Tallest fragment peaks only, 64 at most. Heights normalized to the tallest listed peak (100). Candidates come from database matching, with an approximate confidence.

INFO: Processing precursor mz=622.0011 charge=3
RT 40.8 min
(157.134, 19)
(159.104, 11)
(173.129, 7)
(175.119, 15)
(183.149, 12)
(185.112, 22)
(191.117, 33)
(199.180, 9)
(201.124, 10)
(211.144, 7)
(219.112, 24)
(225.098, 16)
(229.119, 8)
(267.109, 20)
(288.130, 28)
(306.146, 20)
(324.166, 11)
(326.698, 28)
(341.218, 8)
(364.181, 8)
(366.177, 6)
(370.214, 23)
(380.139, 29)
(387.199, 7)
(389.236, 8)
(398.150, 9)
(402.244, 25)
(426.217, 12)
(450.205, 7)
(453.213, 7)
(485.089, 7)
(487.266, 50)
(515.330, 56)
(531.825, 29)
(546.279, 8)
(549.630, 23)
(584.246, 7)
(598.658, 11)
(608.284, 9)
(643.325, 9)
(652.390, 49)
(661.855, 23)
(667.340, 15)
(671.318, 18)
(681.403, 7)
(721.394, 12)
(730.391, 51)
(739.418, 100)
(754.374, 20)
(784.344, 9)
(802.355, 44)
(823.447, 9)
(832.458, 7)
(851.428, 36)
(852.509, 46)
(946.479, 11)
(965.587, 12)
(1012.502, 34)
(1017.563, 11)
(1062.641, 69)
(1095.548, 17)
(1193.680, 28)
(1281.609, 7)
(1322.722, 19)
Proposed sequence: AFSVHEMPLLSHLNIR (confidence 99%)
Modifications: none; Theoretical neutral mass: 1862.9825 Da
Fragment annotation: 173.13: int LS-CO, 175.12: y1, 183.15: int PL-CO, 191.12: a2, 201.12: int LS, 211.14: int PL, 219.11: b2, 225.10: int SH, 267.11: int HE, 288.13: b3-H2O, 306.15: b3, 324.17: int SVH, 326.70: y5++, 341.22: int LNI, 366.18: int VHE, 370.21: y6++, 380.14: int HEM-H2O, 387.20: b4-H2O, 398.15: int HEM, 402.24: y3, 450.21: b8++, 515.33: y4, 531.83: y9++, 652.39: y5, 671.32: b6, 721.39: y12-H2O++, 730.39: y12++, 739.42: y6, 784.34: b7-H2O, 802.36: b7, 823.45: y14++, 852.51: y7, 965.59: y8, 1012.50: b9, 1062.64: y9, 1193.68: y10, 1322.72: y11

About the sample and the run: Derived from Arabidopsis thaliana. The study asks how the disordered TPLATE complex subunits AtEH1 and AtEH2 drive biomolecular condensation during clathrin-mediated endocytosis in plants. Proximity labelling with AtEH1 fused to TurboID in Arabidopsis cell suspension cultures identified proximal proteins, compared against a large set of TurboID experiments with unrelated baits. Experimental condition: strain: PSB-D; material: cell suspension culture. Proteins were cut into peptides with trypsin. Instrument for these spectra: Q Exactive.